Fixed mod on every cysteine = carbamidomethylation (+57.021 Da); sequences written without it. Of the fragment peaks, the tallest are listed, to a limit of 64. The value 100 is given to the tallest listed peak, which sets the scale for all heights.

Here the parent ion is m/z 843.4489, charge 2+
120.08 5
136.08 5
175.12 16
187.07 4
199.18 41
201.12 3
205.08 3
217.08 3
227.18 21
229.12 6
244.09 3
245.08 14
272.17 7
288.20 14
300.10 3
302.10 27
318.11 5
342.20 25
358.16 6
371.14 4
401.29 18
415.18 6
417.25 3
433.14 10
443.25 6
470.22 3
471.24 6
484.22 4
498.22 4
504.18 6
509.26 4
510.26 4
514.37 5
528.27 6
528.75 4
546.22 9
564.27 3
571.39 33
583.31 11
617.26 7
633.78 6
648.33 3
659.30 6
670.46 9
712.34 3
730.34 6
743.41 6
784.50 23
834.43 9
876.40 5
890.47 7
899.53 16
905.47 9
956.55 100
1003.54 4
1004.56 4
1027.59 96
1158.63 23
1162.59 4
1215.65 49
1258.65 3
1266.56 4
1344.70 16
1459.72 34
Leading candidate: LLDEGMAGDNVGLLLR 0.99
Modifications: none; Chemical formula: C72H124N20O24S; Monoisotopic mass: 1684.8818 Da; Precursor error: +0.9 ppm; Matched intensity: 82%; Bond coverage: 14 of 15; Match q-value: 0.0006; Order taken from the database: none
Peak labels: 956.55 y9; 1027.59 y10; 1215.65 y12; 199.18 a2; 1459.72 y14; 571.39 y5; 302.10 internal DEG; 342.20 b3; 1158.63 y11; 784.50 y7; 227.18 b2; 401.29 y3; 175.12 y1; 1344.70 y13; 899.53 y8; 288.20 y2; 245.08 internal DE; 433.14 internal DEGM; 670.46 y6; 358.16 internal LDE; 443.25 a4; 471.24 b4; 659.30 b6; 229.12 internal LD; 415.18 internal LDEG; 730.34 b7; 514.37 y4; 318.11 internal EGM; 510.26 b5-H2O; 187.07 internal EG; 217.08 internal DE-CO; 300.10 internal EGM-H2O; 201.12 internal LD-CO; 712.34 b7-H2O; 244.09 internal AGD

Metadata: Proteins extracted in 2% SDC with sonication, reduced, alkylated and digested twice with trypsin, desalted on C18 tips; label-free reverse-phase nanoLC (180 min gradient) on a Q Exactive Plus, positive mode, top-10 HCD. The sample: organism: Synechococcus; treatment: cyanophage infection. The proteins underwent trypsin digestion. Precursor fragmentation: HCD.